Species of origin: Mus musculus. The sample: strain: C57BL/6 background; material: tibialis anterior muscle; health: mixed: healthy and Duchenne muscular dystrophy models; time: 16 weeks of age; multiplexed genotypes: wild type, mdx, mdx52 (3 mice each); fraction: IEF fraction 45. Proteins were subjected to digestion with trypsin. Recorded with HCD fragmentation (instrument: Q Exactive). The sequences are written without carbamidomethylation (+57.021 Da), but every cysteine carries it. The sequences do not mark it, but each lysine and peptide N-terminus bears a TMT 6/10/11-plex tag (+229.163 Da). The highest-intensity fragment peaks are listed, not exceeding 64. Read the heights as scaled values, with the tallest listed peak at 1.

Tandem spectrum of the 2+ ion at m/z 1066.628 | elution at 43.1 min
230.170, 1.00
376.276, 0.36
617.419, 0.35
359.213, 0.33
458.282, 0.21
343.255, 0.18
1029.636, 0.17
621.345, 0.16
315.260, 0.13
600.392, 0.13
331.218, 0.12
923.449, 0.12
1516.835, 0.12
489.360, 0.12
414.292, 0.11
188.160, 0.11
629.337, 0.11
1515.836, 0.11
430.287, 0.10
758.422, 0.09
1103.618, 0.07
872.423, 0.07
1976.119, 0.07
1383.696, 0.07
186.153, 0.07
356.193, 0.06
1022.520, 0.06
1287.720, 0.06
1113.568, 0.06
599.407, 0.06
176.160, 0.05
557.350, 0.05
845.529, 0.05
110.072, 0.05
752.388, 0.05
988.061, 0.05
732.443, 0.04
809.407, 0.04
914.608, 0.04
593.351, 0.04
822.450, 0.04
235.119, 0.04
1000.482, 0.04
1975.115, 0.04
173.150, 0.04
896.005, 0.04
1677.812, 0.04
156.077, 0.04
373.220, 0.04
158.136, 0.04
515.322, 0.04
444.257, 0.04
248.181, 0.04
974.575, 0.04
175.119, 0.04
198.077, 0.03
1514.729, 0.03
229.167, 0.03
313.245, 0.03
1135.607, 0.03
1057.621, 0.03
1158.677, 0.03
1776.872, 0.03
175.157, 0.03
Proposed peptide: IAE[+14.0157]KDEEIDQLK
Match probability: 90%
Lower-ranked matches: nothing close
Formula: C86[13C]12H165N18[15N]3O30
Calculated mass: 2131.2345 Da
Share of listed intensity explained: 55%
Cleavages seen: 11 of 11
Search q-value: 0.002
Observed mass: 2131.241 Da
Residues whose order the peaks leave open: none
Annotated peaks:
376.276 → y1+
489.360 → y2+
617.419 → y3+
732.443 → y4+
845.529 → y5+
974.575 → y6+
1103.618 → y7+
343.255 → b1+
414.292 → b2+
557.350 → b3+
914.608 → b4+
1029.636 → b5+
1158.677 → b6+
1287.720 → b7+
1515.836 → b9+
758.422 → b9++
822.450 → b10++
599.407 → y3-H2O+
600.392 → y3-NH3+
315.260 → a1+
1057.621 → parent-H2O++
230.170 → tag ion
1516.835 → b9+ isotope